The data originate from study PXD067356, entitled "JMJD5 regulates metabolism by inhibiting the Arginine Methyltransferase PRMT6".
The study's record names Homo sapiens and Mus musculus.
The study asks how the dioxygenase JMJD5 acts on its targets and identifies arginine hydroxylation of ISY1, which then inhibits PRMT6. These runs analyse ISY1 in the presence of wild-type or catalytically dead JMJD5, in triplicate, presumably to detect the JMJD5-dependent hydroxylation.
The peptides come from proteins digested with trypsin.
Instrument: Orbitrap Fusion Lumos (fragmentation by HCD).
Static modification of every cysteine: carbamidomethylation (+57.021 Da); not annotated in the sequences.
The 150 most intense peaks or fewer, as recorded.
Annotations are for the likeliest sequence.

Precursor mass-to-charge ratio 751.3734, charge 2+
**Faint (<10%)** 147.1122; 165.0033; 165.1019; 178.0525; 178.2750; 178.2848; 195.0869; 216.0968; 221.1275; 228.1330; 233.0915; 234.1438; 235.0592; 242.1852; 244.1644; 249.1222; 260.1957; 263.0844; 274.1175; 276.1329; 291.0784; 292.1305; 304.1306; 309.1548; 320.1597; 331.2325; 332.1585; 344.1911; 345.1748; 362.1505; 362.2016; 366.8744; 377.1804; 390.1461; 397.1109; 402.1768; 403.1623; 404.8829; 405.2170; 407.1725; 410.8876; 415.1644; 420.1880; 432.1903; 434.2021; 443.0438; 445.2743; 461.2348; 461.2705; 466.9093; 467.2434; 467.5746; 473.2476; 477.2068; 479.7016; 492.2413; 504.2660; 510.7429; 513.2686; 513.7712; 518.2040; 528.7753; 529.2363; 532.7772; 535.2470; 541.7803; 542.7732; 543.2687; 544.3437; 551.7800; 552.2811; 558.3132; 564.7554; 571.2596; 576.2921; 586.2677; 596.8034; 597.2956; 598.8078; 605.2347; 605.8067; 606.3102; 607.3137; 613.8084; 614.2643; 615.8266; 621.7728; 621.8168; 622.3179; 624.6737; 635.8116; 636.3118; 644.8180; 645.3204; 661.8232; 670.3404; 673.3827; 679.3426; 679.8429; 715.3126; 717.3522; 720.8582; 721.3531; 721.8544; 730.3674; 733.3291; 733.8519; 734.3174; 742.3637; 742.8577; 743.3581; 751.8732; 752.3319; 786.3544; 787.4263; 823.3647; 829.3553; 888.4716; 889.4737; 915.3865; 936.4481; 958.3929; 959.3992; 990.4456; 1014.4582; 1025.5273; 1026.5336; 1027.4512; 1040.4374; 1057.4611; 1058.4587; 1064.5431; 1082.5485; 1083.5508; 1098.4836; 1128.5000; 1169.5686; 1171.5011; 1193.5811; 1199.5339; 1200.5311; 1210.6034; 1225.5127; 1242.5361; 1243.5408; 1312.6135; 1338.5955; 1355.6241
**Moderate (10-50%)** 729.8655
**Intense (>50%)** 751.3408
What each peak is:
1082.5485: y10
1242.5361: b11
888.4716: y8
147.1122: y1
958.3929: b8
742.8577: parent-NH3^2+
260.1957: y2
1057.4611: b9
1025.5273: y9
679.3426: y12^2+
274.1175: b2-H2O
1171.5011: b10
445.2743: y4
742.3637: parent-H2O^2+
787.4263: y7
331.2325: y3
605.8067: y11^2+
1355.6241: b12
586.2677: a5
614.2643: b5
276.1329: FQ internal
1243.5408: b11 13C
679.8429: y12^2+ 13C
513.2686: y9^2+
292.1305: b2
477.2068: b4
541.7803: y10^2+
743.3581: parent-NH3^2+ 13C
715.3126: b6
889.4737: y8 13C
1225.5127: b11-NH3
1210.6034: y11
1083.5508: y10 13C
597.2956: y11-NH3^2+
420.1880: b3
544.3437: y5
621.7728: b11^2+
1193.5811: y11-NH3
596.8034: y11-H2O^2+
479.7016: b8^2+
216.0968: TN internal
673.3827: y6
403.1623: b3-NH3
670.3404: y12-H2O^2+
959.3992: b8 13C
1040.4374: b9-NH3
529.2363: b9^2+
532.7772: y10-H2O^2+
504.2660: y9-H2O^2+
513.7712: y9^2+ 13C
1064.5431: y10-H2O
1026.5336: y9 13C
829.3553: b7
195.0869: GH internal
242.1852: y2-H2O
1338.5955: b12-NH3
402.1768: b3-H2O
606.3102: y11^2+ 13C
1058.4587: b9 13C
Candidate: [+43.0058]-TFQGHTNEVNAIK [favoured]